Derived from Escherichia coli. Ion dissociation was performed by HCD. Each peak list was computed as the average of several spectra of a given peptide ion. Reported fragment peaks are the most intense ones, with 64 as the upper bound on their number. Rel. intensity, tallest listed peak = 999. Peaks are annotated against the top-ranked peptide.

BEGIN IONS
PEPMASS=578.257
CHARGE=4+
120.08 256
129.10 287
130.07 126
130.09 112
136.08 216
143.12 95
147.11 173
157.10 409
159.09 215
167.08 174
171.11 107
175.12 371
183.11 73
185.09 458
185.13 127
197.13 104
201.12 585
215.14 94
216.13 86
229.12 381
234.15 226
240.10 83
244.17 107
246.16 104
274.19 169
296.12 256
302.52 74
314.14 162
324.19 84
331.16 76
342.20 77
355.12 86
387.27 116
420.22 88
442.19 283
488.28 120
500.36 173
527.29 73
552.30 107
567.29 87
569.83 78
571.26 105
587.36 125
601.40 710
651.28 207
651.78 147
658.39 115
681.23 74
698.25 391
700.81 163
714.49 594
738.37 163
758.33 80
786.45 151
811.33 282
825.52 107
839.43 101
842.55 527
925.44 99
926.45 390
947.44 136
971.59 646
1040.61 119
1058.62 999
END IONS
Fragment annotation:
* 147.11 = y1
* 234.15 = y2
* 420.22 = y3
* 567.29 = y4
* 947.44 = y7
* 571.26 = y9(2+)
* 651.28 = y10(2+)
* 700.81 = y11(2+)
* 698.25 = b5
* 811.33 = b6
* 129.10 = y1-18
* 130.09 = y1-17
* 216.13 = y2-18
* 681.23 = b5-17
* 355.12 = internal C(+57.02)GH
* 120.08 = Imm-F
* 136.08 = Imm-Y
* 159.09 = Imm-W
* 651.78 = y10(2+) iso1
Peptide: KY(+44.99)DMDLVVC(+57.02)GHHQDFWSK
Confidence in the match: 0.99
PTMs: nitration on Y2 and carbamidomethylation on C9 | Elemental formula: C101H144N28O31S2 | Calculated mass: 2308.9994 Da | Backbone bonds with an ion: 10 of 17 | Protein match: Universal stress protein A (uspA, P0AED0) | Location: 101-118 | Species: Escherichia coli | Order not fixed by the main ion series: K1-D5, G10-H11, H12-D14